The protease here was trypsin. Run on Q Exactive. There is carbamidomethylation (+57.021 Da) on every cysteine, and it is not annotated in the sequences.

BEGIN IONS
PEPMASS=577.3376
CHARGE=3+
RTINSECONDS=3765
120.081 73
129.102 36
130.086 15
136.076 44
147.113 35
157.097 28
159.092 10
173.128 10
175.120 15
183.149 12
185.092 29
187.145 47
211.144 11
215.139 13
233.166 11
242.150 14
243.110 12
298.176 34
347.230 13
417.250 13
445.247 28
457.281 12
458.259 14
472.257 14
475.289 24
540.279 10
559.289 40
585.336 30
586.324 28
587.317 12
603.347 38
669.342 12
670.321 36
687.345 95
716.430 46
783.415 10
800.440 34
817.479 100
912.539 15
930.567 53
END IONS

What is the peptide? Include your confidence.
SPLFNQILTLQQSIK
Certainty: 99%

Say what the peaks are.
120.081 is Imm-F | 129.102 is y1-H2O | 130.086 is y1-NH3 | 147.113 is y1 | 157.097 is a2 | 183.149 is int. PL-CO | 185.092 is b2 | 187.145 is int. LT-CO | 211.144 is int. PL | 215.139 is int. LT | 242.150 is int. QI | 243.110 is int. NQ | 298.176 is b3 | 347.230 is y3 | 417.250 is a4 | 445.247 is b4 | 457.281 is y4-H2O | 458.259 is y4-NH3 | 472.257 is int. PLFN | 475.289 is y4 | 559.289 is b5 | 585.336 is y5-H2O | 586.324 is y5-NH3 | 603.347 is y5 | 669.342 is b6-H2O | 670.321 is b6-NH3 | 687.345 is b6 | 716.430 is y6 | 817.479 is y7 | 930.567 is y8

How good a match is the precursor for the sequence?
Since the calculated m/z is 577.3331, the error works out to +7.8 ppm.

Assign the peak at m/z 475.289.
Ion y4 is the peak at m/z 475.289: the last 4 residues (QSIK), charge 1+.

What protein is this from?
InaD-like protein (Patj, Q63ZW7), residues 44 to 58.